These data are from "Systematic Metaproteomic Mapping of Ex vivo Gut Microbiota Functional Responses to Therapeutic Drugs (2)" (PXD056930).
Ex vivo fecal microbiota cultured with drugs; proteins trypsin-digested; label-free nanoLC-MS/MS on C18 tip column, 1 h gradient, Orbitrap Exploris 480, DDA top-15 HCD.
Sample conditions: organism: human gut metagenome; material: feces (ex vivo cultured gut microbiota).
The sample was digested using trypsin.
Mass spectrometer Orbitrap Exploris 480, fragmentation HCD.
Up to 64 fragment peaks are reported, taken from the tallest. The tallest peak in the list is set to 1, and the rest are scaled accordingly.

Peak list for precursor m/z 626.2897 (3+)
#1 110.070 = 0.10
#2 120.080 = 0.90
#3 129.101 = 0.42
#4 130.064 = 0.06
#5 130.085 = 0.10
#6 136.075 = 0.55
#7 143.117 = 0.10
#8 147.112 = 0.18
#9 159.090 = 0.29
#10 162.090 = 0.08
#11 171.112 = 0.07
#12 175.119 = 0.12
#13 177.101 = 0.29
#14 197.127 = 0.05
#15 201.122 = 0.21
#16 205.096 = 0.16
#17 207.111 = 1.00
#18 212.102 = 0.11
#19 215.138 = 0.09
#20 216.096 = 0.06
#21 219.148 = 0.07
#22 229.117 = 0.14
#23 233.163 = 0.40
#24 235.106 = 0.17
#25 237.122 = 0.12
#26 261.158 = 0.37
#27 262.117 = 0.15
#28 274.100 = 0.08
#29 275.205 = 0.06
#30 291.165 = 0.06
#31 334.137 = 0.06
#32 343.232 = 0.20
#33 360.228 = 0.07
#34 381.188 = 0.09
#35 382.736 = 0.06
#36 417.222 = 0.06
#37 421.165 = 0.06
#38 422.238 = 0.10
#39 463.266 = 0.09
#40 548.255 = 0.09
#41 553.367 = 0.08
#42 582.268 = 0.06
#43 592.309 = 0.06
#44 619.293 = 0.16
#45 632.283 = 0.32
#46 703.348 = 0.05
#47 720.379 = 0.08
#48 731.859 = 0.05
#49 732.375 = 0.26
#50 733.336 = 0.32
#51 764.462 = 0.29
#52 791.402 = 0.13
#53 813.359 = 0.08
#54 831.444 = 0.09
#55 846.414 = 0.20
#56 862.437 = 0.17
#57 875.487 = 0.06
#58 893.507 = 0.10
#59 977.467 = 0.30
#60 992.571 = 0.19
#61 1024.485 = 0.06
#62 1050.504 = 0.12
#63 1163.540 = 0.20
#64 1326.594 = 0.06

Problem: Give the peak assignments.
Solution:
147.112,y1 +K
275.205,y2 +K
463.266,y4 +GM
592.309,y5 +E
791.402,y7 +AQ
862.437,y8 +A
977.467,y9 +D
1163.540,y10 +W
582.268,y10^2
1326.594,y11 +Y
235.106,b2 +SF
129.101,y1-18
130.085,y1-17
813.359,y14-17^2
207.111,a2
216.096,int QS
120.080,imm F
136.075,imm Y
159.090,imm W

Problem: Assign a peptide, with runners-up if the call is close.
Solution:
- SFQSTYWDAAQEGMKK: almost certain
Probable co-eluting peptide: ASDFVLAMGQGR (2+, m/z 626.32): y1 175.119, b3 274.100, b4 421.165, y5 548.255, y6 619.293, y7 732.375, y8 831.444